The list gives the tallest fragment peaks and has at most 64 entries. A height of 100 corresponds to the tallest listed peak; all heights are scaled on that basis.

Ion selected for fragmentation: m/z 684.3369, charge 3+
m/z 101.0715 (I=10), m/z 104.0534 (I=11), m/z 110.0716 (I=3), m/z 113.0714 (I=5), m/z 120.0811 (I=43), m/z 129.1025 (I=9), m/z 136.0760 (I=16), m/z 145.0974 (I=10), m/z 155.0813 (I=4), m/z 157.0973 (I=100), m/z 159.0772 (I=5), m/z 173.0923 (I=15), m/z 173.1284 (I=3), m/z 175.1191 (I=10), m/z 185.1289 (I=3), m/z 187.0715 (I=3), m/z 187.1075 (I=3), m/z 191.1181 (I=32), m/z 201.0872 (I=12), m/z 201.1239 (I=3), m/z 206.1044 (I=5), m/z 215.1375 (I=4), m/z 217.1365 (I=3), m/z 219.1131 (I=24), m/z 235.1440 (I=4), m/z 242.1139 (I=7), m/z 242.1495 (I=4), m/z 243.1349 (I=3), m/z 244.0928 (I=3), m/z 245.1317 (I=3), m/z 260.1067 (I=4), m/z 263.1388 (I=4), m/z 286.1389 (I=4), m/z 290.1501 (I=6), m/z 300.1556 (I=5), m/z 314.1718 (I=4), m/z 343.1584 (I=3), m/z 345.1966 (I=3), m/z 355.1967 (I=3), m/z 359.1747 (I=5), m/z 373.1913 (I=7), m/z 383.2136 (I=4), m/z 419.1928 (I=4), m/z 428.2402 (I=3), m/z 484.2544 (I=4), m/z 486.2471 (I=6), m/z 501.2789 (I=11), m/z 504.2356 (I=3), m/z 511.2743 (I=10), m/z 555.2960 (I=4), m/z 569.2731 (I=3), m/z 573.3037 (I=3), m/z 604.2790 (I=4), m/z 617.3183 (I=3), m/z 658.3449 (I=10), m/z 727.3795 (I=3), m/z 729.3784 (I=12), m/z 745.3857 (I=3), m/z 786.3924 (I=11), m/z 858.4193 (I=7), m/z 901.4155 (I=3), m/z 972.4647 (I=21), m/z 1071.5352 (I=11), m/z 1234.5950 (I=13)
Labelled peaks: no ion series assigned
Candidate: none found

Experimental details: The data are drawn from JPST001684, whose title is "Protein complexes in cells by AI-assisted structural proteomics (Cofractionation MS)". Taxonomy: Bacillus subtilis subsp. subtilis str. 168. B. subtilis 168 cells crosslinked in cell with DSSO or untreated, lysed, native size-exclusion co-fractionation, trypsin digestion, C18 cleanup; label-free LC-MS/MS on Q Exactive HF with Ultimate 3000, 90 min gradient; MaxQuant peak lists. Experimental condition: strain: 168. Proteins were proteolysed with trypsin.